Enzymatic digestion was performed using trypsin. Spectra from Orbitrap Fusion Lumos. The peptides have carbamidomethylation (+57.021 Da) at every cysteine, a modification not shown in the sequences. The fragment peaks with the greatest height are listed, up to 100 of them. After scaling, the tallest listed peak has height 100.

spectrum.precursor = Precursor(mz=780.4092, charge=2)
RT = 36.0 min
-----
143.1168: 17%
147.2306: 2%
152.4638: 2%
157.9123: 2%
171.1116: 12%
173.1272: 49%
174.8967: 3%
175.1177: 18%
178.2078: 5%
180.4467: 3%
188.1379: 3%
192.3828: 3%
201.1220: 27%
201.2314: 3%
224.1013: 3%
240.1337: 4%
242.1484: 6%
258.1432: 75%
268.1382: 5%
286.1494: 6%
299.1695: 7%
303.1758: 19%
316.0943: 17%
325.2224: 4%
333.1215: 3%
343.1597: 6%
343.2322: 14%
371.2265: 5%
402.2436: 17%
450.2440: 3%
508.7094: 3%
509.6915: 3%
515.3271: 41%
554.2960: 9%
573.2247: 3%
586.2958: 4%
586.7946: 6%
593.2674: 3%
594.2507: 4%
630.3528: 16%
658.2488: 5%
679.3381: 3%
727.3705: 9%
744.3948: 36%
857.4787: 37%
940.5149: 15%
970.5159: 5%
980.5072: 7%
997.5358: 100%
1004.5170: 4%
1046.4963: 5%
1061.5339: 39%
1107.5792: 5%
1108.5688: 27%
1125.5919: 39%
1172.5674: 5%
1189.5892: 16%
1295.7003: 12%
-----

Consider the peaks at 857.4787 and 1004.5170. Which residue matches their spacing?
The residue matching the gap of 147.0383 is methionine (M) with oxidation, residue mass 147.0354.

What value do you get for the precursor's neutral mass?
1558.804 Da, calculated as (m/z − 1.00728) × 2.

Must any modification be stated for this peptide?
Yes: oxidation on M7.

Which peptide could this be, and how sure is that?
1. SLGLQGM[Oxidation]INDLVQR, 99%

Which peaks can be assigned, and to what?
143.1168: int. LG-CO
171.1116: int. LG
173.1272: a2
175.1177: y1
201.1220: b2
240.1337: b3-H2O
242.1484: int. LQ
258.1432: b3
286.1494: y2-NH3
299.1695: int. GLQ
303.1758: y2
333.1215: int. QGM[Oxidation]
343.1597: int. IND
343.2322: a4
371.2265: b4
402.2436: y3
515.3271: y4
586.2958: y10-H2O++
630.3528: y5
727.3705: y6-NH3
744.3948: y6
857.4787: y7
940.5149: y8-CH4SO
997.5358: y9-CH4SO
1004.5170: y8
1061.5339: y9
1125.5919: y10-CH4SO
1172.5674: y10-NH3
1189.5892: y10
1295.7003: y12-CH4SO